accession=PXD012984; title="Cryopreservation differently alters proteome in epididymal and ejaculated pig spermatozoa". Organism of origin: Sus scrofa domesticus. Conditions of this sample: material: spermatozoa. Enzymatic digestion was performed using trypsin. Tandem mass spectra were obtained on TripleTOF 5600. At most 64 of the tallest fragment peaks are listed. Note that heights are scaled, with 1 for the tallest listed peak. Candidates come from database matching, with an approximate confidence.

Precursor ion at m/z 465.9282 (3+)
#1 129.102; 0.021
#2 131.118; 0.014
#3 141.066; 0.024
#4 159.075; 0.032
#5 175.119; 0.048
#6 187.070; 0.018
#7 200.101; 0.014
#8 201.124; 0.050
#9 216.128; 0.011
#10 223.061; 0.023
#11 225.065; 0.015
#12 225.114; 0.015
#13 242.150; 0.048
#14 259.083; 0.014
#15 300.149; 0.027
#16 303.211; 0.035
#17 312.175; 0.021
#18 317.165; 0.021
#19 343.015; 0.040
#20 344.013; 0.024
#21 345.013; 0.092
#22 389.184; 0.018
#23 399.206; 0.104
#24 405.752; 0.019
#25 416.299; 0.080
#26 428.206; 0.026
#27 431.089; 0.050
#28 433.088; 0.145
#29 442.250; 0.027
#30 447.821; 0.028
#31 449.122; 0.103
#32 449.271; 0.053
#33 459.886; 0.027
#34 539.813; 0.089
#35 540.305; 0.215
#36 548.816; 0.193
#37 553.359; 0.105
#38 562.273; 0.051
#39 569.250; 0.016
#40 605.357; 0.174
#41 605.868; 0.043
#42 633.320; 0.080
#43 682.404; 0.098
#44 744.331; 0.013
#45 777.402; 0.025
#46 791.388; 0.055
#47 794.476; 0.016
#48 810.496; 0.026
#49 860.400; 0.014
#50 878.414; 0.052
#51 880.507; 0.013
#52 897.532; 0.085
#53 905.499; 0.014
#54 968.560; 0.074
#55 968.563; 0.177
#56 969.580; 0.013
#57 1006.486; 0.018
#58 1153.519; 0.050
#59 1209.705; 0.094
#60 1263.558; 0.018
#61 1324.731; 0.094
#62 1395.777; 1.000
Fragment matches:
mz,ion
175.12,y1 +R
303.21,y2 +K
416.30,y3 +L
553.36,y4 +H
682.40,y5 +E
810.50,y6 +K
405.75,y6^2
897.53,y7 +S
449.27,y7^2
968.56,y8 +A
548.82,y9^2 +Q
1209.71,y10 +I
605.36,y10^2
1324.73,y11 +D
442.25,y11^3
187.07,b2 +AD
428.21,b4 +IQ
880.51,y7-NH3
539.81,y9-H2O^2
540.31,y9-NH3^2
569.25,b6-NH3
159.08,a2
1395.78,precursor
200.10,int(QA)
242.15,int(IQ)
Top hit: ADIQASKEHLKR
Chance of being right: 99%
Modified residues: none
Molecular formula: C59H102N20O19
Calculated mass: 1394.7630 Da
Mass error: -0.2 ppm
Intensity explained: 66%
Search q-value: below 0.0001